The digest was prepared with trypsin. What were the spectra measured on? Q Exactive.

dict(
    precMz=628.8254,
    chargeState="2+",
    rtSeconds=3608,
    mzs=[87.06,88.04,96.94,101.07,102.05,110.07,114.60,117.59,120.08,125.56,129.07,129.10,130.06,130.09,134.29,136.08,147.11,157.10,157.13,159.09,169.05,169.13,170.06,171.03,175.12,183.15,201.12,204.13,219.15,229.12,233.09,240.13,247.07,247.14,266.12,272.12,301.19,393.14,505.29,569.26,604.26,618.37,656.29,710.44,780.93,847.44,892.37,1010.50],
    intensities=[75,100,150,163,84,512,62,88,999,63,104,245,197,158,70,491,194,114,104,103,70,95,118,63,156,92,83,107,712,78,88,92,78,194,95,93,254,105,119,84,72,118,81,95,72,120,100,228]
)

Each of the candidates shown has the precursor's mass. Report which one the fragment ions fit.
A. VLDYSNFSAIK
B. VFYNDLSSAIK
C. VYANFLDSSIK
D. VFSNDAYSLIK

Choose B, VFYNDLSSAIK. In terms of matched b and y ions, the counts are 1 for A, 6 for B, 1 for C and 3 for D.

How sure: firm
Fragment matches: N immonium 87.06, D immonium 88.04, F immonium 120.08, y1-H2O 129.10, y1-NH3 130.09, Y immonium 136.08, y1 147.11, internal LS 201.12, a2 219.15, internal DL 229.12, b2 247.14, y6-NH3^2 301.19, internal YND 393.14, y5 505.29, y6 618.37, y8 847.44, y9 1010.50